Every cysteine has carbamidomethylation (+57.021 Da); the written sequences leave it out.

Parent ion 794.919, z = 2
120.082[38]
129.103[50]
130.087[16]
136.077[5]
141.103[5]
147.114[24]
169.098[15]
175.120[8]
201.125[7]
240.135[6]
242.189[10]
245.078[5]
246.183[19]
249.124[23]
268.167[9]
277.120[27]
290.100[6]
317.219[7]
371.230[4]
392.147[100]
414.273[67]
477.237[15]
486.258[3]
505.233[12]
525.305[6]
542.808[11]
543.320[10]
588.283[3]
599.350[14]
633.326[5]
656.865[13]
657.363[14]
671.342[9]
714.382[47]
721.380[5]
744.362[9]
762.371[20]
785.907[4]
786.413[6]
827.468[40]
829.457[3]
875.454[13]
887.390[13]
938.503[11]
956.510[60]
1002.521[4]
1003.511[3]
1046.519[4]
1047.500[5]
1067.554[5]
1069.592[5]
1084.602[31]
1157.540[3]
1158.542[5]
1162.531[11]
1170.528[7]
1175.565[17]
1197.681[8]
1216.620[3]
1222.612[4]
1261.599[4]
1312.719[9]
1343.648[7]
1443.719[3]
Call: FEDLKELGNEPAVK (very strong)
Molecular formula: C71H113N17O24
Matched intensity: 88%
Bond coverage: 13 of 13
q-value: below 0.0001
From protein: Obg-like ATPase 1 (YchF1, Q9SA73)
Identified fragments:
120.082 imm. F
129.103 y1-H2O
130.087 y1-NH3
141.103 internal-PA-CO
147.114 y1
169.098 internal-PA
242.189 internal-LK
245.078 internal-ED
246.183 y2
249.124 a2
268.167 internal-PAV
277.120 b2
317.219 y3
371.230 internal-LKE
392.147 b3
414.273 y4
477.237 a4
486.258 internal-EDLK
505.233 b4
525.305 y5-H2O
542.808 y10²⁺
543.320 y5
588.283 b10²⁺
599.350 y11²⁺
633.326 b5
656.865 y12²⁺
657.363 y6
714.382 y7
721.380 y13²⁺
744.362 b6-H2O
762.371 b6
785.907 prec-H2O²⁺
786.413 prec-NH3²⁺
827.468 y8
875.454 b7
938.503 y9-H2O
956.510 y9
1046.519 b9
1084.602 y10
1157.540 b10-H2O
1158.542 b10-NH3
1175.565 b10
1197.681 y11
1312.719 y12
1343.648 b12

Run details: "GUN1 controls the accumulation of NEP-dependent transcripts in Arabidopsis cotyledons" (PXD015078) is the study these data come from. Species sampled: Arabidopsis thaliana. The digesting enzyme was trypsin. Analysis was carried out on Q Exactive.